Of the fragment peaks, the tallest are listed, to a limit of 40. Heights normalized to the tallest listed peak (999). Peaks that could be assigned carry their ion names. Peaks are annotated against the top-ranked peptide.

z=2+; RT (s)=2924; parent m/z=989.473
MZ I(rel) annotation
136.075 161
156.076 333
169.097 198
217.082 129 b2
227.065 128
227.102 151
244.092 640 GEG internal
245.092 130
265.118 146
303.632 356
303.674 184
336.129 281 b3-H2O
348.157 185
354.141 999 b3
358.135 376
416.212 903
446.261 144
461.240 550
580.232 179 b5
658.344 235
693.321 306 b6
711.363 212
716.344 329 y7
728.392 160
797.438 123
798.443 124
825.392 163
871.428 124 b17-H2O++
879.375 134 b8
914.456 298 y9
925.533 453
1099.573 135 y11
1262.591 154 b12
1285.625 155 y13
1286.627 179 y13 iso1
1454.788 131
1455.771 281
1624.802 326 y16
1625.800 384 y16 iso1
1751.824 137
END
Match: TDHPEIGEGKPTPALSEEA, fairly confident
Mods: none | Formula: C84H132N22O33 | Monoisotopic mass: 1976.9327 Da | Intensity explained: 44% | Cleavages seen: 7 of 18 | Neutral mass: 1976.931 Da | Residues the ladder does not order: T1-D2, P4-E5, G7-E8, G9-K10, P11-T12, P13-A19

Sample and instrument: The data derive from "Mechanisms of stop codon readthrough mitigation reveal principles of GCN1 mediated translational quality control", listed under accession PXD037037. Species listed for the study: Caenorhabditis elegans and Homo sapiens. Proteolysis was carried out with trypsin. The measurements used Q Exactive HF as the mass spectrometer and HCD for fragmentation.